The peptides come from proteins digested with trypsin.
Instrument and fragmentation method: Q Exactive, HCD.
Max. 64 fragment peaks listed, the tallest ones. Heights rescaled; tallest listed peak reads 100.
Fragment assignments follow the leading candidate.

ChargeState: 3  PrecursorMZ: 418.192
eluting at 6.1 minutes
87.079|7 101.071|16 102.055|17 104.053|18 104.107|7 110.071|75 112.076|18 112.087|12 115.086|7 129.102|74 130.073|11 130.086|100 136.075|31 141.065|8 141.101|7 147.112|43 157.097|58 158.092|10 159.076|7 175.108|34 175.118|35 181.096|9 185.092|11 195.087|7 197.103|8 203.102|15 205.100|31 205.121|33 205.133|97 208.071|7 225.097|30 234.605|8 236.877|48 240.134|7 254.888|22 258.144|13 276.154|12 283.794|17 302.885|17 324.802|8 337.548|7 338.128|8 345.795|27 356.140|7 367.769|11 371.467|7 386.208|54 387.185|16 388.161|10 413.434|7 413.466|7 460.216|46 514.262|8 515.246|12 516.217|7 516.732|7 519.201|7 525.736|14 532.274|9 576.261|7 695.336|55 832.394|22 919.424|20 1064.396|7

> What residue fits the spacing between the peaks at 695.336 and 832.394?
Observed difference: 137.058. Matching residue: histidine (H). Residue mass: 137.059.

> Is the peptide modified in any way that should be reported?
Modifications to report: none.

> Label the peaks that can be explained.
101.071: imm(Q) | 102.055: imm(E) | 104.053: imm(M) | 110.071: imm(H) | 129.102: y1-H2O | 130.086: y1-NH3 | 136.075: imm(Y) | 147.112: y1 | 175.108: a2 | 185.092: b2-H2O | 197.103: internal SH-CO | 203.102: b2 | 225.097: internal SH | 258.144: y2-H2O | 276.154: y2 | 338.128: internal MSH-H2O | 356.140: internal MSH | 387.185: y3-NH3 | 388.161: internal SHY | 460.216: y7++ | 514.262: y4-H2O | 515.246: y4-NH3 | 516.217: internal SHYQ | 516.732: y8-H2O++ | 519.201: internal MSHY | 525.736: y8++ | 532.274: y4 | 576.261: y9++ | 695.336: y5 | 832.394: y6 | 919.424: y7

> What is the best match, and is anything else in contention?
TTMSHYQQEK
Est. probability: 99%

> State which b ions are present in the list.
b2.

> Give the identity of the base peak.
Ion: y1-NH3. m/z: 130.086. Corresponds to the last residue (K), charge 1+ after loss of ammonia.

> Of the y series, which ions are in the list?
y1, y2, y4, y5, y6, y7, y8 and y9.

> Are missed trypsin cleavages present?
None.